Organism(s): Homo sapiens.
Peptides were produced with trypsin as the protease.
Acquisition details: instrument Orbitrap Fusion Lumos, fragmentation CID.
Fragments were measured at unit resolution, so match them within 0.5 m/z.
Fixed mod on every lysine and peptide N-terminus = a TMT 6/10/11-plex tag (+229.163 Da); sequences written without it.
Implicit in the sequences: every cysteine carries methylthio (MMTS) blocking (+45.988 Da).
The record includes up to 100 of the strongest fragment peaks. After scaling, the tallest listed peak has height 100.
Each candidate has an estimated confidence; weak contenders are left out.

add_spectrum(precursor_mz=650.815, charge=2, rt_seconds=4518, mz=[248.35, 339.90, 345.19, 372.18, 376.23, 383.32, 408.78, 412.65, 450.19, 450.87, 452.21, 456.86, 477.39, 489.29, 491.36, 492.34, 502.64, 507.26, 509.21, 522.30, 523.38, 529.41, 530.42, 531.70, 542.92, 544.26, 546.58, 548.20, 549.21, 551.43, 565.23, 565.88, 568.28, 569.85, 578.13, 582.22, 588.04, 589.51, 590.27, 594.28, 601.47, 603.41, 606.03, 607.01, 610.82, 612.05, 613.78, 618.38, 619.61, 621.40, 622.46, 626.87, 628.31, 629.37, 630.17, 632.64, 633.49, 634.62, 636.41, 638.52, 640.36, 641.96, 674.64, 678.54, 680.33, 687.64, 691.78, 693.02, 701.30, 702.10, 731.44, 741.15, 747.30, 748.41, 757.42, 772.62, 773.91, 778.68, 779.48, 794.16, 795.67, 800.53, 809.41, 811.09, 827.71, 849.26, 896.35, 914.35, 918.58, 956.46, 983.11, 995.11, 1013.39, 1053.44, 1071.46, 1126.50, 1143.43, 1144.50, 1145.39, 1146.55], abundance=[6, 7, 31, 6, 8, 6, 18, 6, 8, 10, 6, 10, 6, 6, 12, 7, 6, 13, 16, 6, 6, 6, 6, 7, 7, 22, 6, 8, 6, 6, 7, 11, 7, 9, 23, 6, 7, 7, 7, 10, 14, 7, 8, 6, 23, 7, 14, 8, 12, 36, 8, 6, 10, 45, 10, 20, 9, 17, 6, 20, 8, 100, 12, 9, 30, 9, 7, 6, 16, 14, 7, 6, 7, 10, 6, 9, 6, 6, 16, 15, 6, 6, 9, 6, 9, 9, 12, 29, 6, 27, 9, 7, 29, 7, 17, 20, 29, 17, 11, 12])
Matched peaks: 345.19 [b1], 603.41 [b3-H2O], 621.40 [b3], 622.46 [b3 iso1], 641.96 [precursor-H2O++], 680.33 [y6], 809.41 [y7], 896.35 [b6-H2O], 914.35 [b6], 956.46 [y8], 1013.39 [b7], 1126.50 [b8]
Assignment: DFEGCSVLR
How sure: 99%
Modified residues: only the fixed ones | Elemental formula: C52[13C]4H90N13[15N]O17S2 | Calculated mass: 1299.6154 Da | Bonds covered: 6 of 8 | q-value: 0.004 | From protein: Tyrosine-protein phosphatase non-receptor type 23 (PTPN23, Q9H3S7) | Residues: 61-69 | Species: Homo sapiens | Observed mass: 1299.615 Da | Order not shown by the fragments: G4-S6